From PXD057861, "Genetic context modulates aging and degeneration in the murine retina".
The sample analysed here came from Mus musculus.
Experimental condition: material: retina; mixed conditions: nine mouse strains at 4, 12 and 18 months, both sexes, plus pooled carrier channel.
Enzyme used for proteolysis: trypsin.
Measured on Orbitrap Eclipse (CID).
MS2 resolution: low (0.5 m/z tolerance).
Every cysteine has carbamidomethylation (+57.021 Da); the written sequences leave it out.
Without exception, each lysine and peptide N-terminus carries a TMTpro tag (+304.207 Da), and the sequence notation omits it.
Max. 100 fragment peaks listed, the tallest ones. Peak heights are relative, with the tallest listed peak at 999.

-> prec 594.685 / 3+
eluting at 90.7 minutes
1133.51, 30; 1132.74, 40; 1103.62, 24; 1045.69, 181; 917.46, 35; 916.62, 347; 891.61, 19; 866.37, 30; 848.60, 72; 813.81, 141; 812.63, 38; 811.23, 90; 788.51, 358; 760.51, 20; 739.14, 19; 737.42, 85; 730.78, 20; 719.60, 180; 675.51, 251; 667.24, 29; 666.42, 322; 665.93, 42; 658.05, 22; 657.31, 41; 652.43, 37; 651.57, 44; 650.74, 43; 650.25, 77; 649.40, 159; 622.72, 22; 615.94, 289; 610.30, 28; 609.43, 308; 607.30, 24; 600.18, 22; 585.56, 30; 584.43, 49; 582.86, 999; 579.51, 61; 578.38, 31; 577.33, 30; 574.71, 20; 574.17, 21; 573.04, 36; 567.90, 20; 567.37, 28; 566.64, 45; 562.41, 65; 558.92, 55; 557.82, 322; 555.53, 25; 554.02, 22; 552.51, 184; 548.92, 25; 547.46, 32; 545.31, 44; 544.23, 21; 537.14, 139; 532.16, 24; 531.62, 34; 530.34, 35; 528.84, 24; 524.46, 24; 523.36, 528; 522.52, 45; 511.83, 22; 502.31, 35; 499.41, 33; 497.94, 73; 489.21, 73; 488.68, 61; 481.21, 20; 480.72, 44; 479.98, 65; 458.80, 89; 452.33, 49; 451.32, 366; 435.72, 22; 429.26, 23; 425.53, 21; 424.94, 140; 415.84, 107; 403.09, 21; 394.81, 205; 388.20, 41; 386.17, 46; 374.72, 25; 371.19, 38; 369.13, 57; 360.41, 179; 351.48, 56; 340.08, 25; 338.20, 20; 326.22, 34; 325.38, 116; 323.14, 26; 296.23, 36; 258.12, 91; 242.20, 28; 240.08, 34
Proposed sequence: WALLQEQGTK
How sure: very strong, 99%
Alternative assignments: none
Modified residues: only the fixed ones
Chemical formula: C69[13C]14H134N16[15N]4O22
Share of listed intensity explained: 43%
Bonds covered: 8 of 9
Neutral mass: 1781.033 Da
Residues whose order the peaks leave open: W1-A2
Ion assignments:
394.81: b4^2
424.94: y5-H2O^2
451.32: y1
452.33: y1 13C
458.80: b5^2
523.36: b6^2
552.51: y2
562.41: b2
609.43: y3
610.30: y3 13C
615.94: b8^2
666.42: b9^2
675.51: b3
737.42: y4
788.51: b4
916.62: b5
917.46: b5 13C
1045.69: b6